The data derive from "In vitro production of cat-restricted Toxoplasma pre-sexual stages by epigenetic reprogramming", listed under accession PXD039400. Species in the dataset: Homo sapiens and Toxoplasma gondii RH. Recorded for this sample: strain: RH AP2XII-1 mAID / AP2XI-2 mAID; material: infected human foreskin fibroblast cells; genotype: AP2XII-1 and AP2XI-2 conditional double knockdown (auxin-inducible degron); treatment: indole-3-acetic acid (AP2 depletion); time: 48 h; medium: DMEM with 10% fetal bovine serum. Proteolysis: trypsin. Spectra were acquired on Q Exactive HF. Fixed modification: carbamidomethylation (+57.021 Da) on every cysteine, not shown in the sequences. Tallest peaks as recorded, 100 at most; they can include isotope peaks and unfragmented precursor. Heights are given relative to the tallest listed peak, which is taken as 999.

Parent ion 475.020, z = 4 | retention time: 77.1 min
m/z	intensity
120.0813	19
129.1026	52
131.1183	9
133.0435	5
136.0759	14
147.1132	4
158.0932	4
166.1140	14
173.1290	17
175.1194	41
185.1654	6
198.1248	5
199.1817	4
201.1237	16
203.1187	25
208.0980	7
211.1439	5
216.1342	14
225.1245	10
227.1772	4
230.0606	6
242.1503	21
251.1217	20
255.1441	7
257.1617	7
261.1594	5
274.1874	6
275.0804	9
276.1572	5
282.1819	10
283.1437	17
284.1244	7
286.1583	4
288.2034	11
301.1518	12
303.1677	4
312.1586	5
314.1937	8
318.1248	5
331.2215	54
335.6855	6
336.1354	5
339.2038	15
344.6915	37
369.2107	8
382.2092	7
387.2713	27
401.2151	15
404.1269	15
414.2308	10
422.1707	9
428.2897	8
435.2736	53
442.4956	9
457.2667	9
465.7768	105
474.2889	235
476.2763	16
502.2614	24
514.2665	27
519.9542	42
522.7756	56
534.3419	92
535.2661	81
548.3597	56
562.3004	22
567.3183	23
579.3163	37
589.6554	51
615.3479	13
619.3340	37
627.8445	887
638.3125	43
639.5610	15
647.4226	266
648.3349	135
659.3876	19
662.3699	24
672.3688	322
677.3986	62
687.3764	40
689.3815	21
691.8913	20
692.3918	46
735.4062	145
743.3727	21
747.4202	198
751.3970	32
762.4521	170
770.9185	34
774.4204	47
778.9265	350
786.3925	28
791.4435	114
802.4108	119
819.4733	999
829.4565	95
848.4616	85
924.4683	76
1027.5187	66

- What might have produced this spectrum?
  IQVSSKPIQLDEIDRR (confident, 99%)

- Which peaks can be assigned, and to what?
  158.0932 -> y1-NH3, 166.1140 -> y2++, 175.1194 -> y1, 225.1245 -> b2-NH3, 242.1503 -> b2, 303.1677 -> int SSK, 314.1937 -> y2-NH3, 331.2215 -> y2, 335.6855 -> y5-H2O++, 339.2038 -> int PIQ, 344.6915 -> y5++, 514.2665 -> y8-NH3++, 522.7756 -> y8++, 567.3183 -> int PIQLD, 579.3163 -> y9++, 619.3340 -> y10-NH3++, 627.8445 -> y10++, 691.8913 -> y11++, 735.4062 -> y12++, 778.9265 -> y13++, 1027.5187 -> y8-NH3
Probably co-isolated: FMGLTPER/2 at m/z 475.74, with 336.1354 -> b3, 401.2151 -> y3, 502.2614 -> y4, 615.3479 -> y5, 672.3688 -> y6